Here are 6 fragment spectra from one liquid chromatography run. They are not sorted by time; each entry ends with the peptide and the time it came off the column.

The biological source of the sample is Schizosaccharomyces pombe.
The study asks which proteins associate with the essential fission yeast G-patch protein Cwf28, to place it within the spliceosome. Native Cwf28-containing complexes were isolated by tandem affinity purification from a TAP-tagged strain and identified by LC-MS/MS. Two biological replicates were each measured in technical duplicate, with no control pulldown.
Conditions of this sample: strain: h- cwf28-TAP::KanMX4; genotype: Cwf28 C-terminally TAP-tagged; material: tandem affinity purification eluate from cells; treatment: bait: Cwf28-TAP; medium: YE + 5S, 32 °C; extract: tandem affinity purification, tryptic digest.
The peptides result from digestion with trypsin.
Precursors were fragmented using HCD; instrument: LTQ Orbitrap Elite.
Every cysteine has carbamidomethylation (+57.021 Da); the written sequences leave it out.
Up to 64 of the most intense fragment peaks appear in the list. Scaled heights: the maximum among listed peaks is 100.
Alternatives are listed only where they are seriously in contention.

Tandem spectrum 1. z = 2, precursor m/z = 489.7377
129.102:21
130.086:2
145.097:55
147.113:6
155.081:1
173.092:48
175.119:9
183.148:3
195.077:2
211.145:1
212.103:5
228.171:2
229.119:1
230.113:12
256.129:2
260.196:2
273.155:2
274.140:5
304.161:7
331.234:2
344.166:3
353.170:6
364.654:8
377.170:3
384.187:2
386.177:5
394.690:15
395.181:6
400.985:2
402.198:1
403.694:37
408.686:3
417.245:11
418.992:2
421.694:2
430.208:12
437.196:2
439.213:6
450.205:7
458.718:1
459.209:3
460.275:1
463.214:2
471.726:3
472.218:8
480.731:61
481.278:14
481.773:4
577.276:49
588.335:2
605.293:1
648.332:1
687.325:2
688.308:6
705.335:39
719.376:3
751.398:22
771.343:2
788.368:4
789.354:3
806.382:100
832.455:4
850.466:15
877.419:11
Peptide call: TATQCLER - 99%
Fragment assignments: 145.097 is a2, 155.081 is b2-H2O, 173.092 is b2, 175.119 is y1, 212.103 is int TQ-H2O, 230.113 is int TQ, 256.129 is b3-H2O, 274.140 is b3, 304.161 is y2, 344.166 is y5-H2O²⁺, 353.170 is y5²⁺, 384.187 is b4-H2O, 394.690 is y6-H2O²⁺, 395.181 is y6-NH3²⁺, 402.198 is b4, 403.694 is y6²⁺, 417.245 is y3, 430.208 is y7-H2O²⁺, 439.213 is y7²⁺, 480.731 is prec-H2O²⁺, 577.276 is y4, 687.325 is y5-H2O, 688.308 is y5-NH3, 705.335 is y5, 788.368 is y6-H2O, 789.354 is y6-NH3, 806.382 is y6, 877.419 is y7
Probably co-isolated: KVYQEALK, 2+, precursor 489.78. Ions: 147.113 is y1, 228.171 is b2, 260.196 is y2, 331.234 is y3, 460.275 is y4, 588.335 is y5, 648.332 is b5, 719.376 is b6, 751.398 is y6, 832.455 is b7, 850.466 is y7
tR = 31.5 min

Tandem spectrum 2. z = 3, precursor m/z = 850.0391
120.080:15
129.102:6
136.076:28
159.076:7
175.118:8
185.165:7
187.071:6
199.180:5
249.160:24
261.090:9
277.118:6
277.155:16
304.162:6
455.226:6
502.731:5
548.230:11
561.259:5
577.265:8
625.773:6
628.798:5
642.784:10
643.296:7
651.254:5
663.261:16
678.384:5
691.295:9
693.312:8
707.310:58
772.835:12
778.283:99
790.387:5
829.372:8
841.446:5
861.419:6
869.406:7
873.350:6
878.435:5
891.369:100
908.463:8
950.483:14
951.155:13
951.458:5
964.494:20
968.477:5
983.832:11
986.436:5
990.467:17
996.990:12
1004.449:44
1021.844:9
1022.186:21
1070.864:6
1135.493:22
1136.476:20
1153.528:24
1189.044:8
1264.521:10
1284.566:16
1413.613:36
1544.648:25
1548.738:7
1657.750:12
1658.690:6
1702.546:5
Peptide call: YIYGGHVAEYMEMLIDDDEER - 99%
Fragment assignments: 136.076 is Imm-Y, 175.118 is y1, 249.160 is a2, 261.090 is int ME, 277.155 is b2, 304.162 is y2, 502.731 is y8²⁺, 548.230 is y4, 577.265 is b10²⁺, 642.784 is b11²⁺, 663.261 is y5, 707.310 is b12²⁺, 772.835 is b13²⁺, 778.283 is y6, 790.387 is b7, 829.372 is b14²⁺, 861.419 is b8, 873.350 is y7-H2O, 891.369 is y7, 986.436 is y8-H2O, 990.467 is b9, 1004.449 is y8, 1135.493 is y9, 1136.476 is y19²⁺, 1153.528 is b10, 1264.521 is y10, 1284.566 is b11, 1413.613 is b12, 1544.648 is b13, 1657.750 is b14
tR = 68.4 min

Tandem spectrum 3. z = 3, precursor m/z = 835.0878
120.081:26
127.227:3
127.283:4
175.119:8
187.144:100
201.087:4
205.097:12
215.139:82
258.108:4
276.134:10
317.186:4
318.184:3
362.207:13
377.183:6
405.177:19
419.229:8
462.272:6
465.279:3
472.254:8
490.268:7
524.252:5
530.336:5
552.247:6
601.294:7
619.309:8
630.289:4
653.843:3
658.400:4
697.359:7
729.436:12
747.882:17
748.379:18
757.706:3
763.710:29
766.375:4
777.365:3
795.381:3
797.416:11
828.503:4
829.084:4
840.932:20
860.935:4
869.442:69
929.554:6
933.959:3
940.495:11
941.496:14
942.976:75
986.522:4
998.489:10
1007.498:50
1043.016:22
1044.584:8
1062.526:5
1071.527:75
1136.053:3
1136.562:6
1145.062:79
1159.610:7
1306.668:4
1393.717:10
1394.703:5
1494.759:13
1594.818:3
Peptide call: TLFGAEFGSVTSFDDTVAQNLKR - 99%
Fragment assignments: 120.081 is Imm-F, 175.119 is y1, 187.144 is a2, 201.087 is int AE, 205.097 is int FG, 215.139 is b2, 258.108 is int GAE, 276.134 is int FGA, 318.184 is int LFG, 362.207 is b3, 405.177 is int FGAE, 419.229 is b4, 462.272 is a5, 465.279 is y8²⁺, 472.254 is b5-H2O, 490.268 is b5, 530.336 is y4, 601.294 is b6-H2O, 619.309 is b6, 653.843 is y11²⁺, 658.400 is y5, 697.359 is y12²⁺, 729.436 is y6, 747.882 is y13²⁺, 748.379 is y13²⁺ isotope, 763.710 is y21³⁺, 766.375 is b7, 797.416 is y14²⁺, 828.503 is y7, 829.084 is prec-H2O³⁺, 840.932 is y15²⁺, 860.935 is y16-NH3²⁺, 869.442 is y16²⁺, 929.554 is y8, 942.976 is y17²⁺, 998.489 is y18-H2O²⁺, 1007.498 is y18²⁺, 1043.016 is y19²⁺, 1044.584 is y9, 1062.526 is y20-H2O²⁺, 1071.527 is y20²⁺, 1136.053 is y21-H2O²⁺, 1136.562 is y21-H2O²⁺ isotope, 1145.062 is y21²⁺, 1159.610 is y10, 1306.668 is y11, 1393.717 is y12, 1494.759 is y13
tR = 65.9 min

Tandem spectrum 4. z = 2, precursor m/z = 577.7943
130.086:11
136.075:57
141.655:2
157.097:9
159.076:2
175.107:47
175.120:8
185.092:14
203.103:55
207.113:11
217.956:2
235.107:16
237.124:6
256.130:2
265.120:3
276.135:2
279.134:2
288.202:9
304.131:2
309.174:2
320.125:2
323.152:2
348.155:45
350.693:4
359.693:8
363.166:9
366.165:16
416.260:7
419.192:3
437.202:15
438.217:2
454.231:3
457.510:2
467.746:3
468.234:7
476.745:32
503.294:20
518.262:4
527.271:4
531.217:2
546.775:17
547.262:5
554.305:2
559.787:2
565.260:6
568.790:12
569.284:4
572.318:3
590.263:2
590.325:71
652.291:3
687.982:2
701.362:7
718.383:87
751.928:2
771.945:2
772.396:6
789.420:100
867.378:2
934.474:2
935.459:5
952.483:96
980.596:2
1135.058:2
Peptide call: TTYAQSSQIR - 99%
Fragment assignments: 136.075 is Imm-Y, 175.107 is a2, 175.120 is y1, 185.092 is b2-H2O, 203.103 is b2, 207.113 is int YA-CO, 235.107 is int YA, 237.124 is int TY-CO, 265.120 is int TY, 288.202 is y2, 348.155 is b3-H2O, 350.693 is y6-H2O²⁺, 359.693 is y6²⁺, 363.166 is int YAQ, 366.165 is b3, 416.260 is y3, 419.192 is b4-H2O, 437.202 is b4, 468.234 is y8-NH3²⁺, 476.745 is y8²⁺, 503.294 is y4, 518.262 is y9-H2O²⁺, 527.271 is y9²⁺, 565.260 is b5, 568.790 is prec-H2O²⁺, 569.284 is prec-NH3²⁺, 572.318 is y5-H2O, 590.325 is y5, 652.291 is b6, 701.362 is y6-NH3, 718.383 is y6, 772.396 is y7-NH3, 789.420 is y7, 867.378 is b8, 934.474 is y8-H2O, 935.459 is y8-NH3, 952.483 is y8
tR = 34.1 min

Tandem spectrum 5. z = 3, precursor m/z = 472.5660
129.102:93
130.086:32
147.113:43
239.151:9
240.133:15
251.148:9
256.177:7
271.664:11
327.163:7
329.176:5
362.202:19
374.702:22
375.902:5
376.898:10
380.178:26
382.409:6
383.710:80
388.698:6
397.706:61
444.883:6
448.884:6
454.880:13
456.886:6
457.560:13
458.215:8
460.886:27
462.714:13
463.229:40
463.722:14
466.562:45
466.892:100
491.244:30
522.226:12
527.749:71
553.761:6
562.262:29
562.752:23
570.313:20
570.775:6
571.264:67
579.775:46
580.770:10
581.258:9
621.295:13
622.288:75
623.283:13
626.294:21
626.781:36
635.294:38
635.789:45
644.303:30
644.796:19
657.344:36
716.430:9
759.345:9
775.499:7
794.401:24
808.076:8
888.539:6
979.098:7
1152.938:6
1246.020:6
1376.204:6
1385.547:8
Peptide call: VRWQSHMESQK - 99%
Fragment assignments: 129.102 is y1-H2O, 130.086 is y1-NH3, 147.113 is y1, 239.151 is b2-NH3, 256.177 is b2, 329.176 is b5²⁺, 362.202 is y3, 380.178 is y6²⁺, 388.698 is b6-H2O²⁺, 397.706 is b6²⁺, 463.229 is b7²⁺, 466.562 is prec-H2O³⁺, 466.892 is prec-NH3³⁺, 491.244 is y4, 527.749 is b8²⁺, 562.262 is b9-H2O²⁺, 562.752 is b9-NH3²⁺, 570.313 is b4, 571.264 is b9²⁺, 622.288 is y5, 626.294 is b10-H2O²⁺, 626.781 is b10-NH3²⁺, 635.294 is b10²⁺, 657.344 is b5, 759.345 is y6, 794.401 is b6
tR = 31.6 min

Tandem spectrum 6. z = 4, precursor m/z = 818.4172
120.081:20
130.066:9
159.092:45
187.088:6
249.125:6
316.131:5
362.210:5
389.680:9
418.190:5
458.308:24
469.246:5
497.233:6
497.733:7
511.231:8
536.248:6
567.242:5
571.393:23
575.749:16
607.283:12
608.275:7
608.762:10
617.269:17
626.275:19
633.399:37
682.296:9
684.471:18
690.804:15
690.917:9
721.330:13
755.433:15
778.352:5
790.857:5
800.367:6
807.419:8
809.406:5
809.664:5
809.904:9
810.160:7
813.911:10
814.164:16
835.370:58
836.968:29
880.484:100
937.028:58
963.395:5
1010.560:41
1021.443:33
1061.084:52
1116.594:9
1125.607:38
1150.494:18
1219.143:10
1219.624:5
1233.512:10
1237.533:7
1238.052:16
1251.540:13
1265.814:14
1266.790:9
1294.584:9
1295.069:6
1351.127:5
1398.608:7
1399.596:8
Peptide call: RDYTANGGWETFLSYEDPKQDILIGLLR - 99%
Fragment assignments: 120.081 is Imm-F, 159.092 is Imm-W, 249.125 is int TF, 316.131 is int WE, 362.210 is int TFL, 389.680 is b7²⁺, 418.190 is b8²⁺, 458.308 is y4, 511.231 is b9²⁺, 536.248 is b4, 567.242 is b10-NH3²⁺, 571.393 is y5, 575.749 is b10²⁺, 607.283 is b5, 617.269 is b11-H2O²⁺, 626.275 is b11²⁺, 633.399 is y11²⁺, 684.471 is y6, 690.804 is b12-H2O²⁺, 690.917 is y12²⁺, 721.330 is b6, 755.433 is y13²⁺, 778.352 is b7, 790.857 is b14-H2O²⁺, 813.911 is prec-H2O⁴⁺, 814.164 is prec-NH3⁴⁺, 835.370 is b8, 836.968 is y14²⁺, 880.484 is y15²⁺, 937.028 is y16²⁺, 1010.560 is y17²⁺, 1021.443 is b9, 1061.084 is y18²⁺, 1116.594 is y19-H2O²⁺, 1125.607 is y19²⁺, 1150.494 is b10, 1237.533 is b21²⁺, 1251.540 is b11, 1398.608 is b12
tR = 72.0 min